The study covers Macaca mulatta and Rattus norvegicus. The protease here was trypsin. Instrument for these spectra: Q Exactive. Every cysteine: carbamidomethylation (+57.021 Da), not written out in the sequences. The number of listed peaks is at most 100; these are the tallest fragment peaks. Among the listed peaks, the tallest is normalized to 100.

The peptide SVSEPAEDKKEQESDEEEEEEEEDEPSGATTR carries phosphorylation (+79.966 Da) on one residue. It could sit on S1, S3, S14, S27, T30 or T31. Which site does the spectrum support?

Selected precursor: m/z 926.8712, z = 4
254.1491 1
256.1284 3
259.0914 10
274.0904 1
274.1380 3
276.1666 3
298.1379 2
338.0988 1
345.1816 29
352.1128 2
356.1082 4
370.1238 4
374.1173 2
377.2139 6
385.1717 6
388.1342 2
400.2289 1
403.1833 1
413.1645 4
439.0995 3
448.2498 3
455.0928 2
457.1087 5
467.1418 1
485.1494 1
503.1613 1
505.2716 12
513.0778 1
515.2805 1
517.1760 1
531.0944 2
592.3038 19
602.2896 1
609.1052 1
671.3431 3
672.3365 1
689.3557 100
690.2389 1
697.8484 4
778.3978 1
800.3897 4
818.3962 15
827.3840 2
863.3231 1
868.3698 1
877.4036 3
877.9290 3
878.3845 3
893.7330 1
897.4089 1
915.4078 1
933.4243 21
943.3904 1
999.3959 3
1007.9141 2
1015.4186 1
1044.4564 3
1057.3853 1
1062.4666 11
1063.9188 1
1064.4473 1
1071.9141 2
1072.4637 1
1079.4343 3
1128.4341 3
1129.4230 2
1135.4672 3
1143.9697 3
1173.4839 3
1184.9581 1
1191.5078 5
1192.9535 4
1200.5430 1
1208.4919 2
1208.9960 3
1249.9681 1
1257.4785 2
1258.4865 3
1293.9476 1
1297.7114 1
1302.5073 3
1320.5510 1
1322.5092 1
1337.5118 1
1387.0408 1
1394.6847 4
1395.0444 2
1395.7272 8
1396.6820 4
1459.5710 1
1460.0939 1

b3 at 274.1380 and b4 at 403.1833: consistent with S14, not with S3. b3 at 274.1380 and b4 at 403.1833 can be explained by S14 but not by S1. A modification at S14 accounts for y7²⁺ at 345.1816, y7 at 689.3557 and y9 at 933.4243, whereas one at S27 does not. So it is S14: SVSEPAEDKKEQES(ph)DEEEEEEEEDEPSGATTR.

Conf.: probable
Assigned peaks: y2 +TR 276.1666, y3 +T 377.2139, y4 +A 448.2498, y5 +G 505.2716, y6 +S 592.3038, y7 +P 689.3557, y7²⁺ 345.1816, y8 +E 818.3962, y9 +D 933.4243, y10 +E 1062.4666, y11 +E 1191.5078, y12 +E 1320.5510, b3 +SVS 274.1380, b4 +E 403.1833, b17²⁺ 999.3959, b18²⁺ +E 1063.9188, b19²⁺ +E 1128.4341, b20²⁺ +E 1192.9535, b21²⁺ +E 1257.4785, y7-H2O 671.3431, y8-H2O 800.3897, y9-H2O 915.4078, y10-H2O 1044.4564, b3-H2O 256.1284, b4-H2O 385.1717, b20-H3PO4²⁺ 1143.9697, b21-H3PO4²⁺ 1208.4919, b24-H3PO4²⁺ 1395.0444, b25-H3PO4²⁺ 1459.5710, int. EE 259.0914, int. EPA 298.1379, int. DEE-H2O 356.1082, int. EEE-H2O 370.1238, int. DEE 374.1173, int. EEE 388.1342, int. PAED 413.1645, int. DEEE 503.1613, int. EEEE 517.1760, b21-H3PO4²⁺ isotope 1208.9960